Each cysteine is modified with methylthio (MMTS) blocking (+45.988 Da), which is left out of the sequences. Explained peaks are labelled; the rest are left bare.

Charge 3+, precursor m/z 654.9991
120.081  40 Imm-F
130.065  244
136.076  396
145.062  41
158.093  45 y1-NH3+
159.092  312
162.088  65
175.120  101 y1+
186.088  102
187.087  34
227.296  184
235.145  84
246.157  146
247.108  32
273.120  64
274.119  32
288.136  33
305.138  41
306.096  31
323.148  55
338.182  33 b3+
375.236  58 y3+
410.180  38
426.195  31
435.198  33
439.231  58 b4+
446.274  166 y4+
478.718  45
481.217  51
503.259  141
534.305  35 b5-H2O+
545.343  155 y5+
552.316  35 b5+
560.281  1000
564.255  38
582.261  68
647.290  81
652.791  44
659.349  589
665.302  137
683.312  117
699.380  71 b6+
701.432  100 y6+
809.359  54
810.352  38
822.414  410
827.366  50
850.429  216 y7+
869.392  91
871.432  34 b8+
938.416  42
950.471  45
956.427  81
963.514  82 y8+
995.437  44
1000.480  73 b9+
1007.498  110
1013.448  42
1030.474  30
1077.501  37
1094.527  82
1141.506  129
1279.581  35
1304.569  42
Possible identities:
* SLHTLFGDELCK[Formyl]VASLR - 0.90
Modified residues: formylation on K12 | Share of listed intensity explained: 19% | Backbone bonds with an ion: 12 of 16 | Species: Bos taurus | Observed mass: 1961.975 Da | Residues the ladder does not order: S1-H3, G7-D8, S15-L16

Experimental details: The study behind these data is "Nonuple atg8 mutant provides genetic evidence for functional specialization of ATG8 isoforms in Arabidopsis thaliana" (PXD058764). The material is from Arabidopsis thaliana. For digestion, trypsin was used. Mass spectrometer: Orbitrap Exploris 480. Fragmentation method: HCD.